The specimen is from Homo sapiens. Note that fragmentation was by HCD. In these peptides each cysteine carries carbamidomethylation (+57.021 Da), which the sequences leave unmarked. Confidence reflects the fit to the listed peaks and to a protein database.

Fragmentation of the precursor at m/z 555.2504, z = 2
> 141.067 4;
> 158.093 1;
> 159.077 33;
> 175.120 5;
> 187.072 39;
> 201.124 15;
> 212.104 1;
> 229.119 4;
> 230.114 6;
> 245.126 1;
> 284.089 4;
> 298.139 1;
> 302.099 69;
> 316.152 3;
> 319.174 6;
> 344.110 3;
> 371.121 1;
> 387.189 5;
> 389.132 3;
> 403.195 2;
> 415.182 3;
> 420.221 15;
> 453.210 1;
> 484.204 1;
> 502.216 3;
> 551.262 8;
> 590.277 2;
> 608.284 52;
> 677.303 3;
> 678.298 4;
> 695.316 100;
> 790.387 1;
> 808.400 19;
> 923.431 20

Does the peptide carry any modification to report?
None to report.

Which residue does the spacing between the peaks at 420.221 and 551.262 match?
For a gap of 131.041, the match is methionine (M), with residue mass 131.040.

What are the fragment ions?
175.120 y1 +R, 319.174 y3 +GS, 420.221 y4 +T, 551.262 y5 +M, 608.284 y6 +G, 695.316 y7 +S, 808.400 y8 +L, 923.431 y9 +D, 187.072 b2 +DA, 302.099 b3 +D, 415.182 b4 +L, 502.216 b5 +S, 158.093 y1-NH3, 245.126 y2-NH3, 403.195 y4-NH3, 590.277 y6-H2O, 677.303 y7-H2O, 790.387 y8-H2O, 453.210 y9-H2O++, 284.089 b3-H2O, 484.204 b5-H2O, 159.077 a2, 387.189 a4, 201.124 internal-LS, 229.119 internal-DL, 298.139 internal-DLS-H2O, 316.152 internal-DLS

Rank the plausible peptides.
DADLSGMTGSR 99%

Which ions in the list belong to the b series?
b2, b3, b4 and b5.

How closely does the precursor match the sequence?
The calculated m/z is 555.2482, so the error is +3.9 ppm.

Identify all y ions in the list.
y1, y3, y4, y5, y6, y7, y8 and y9.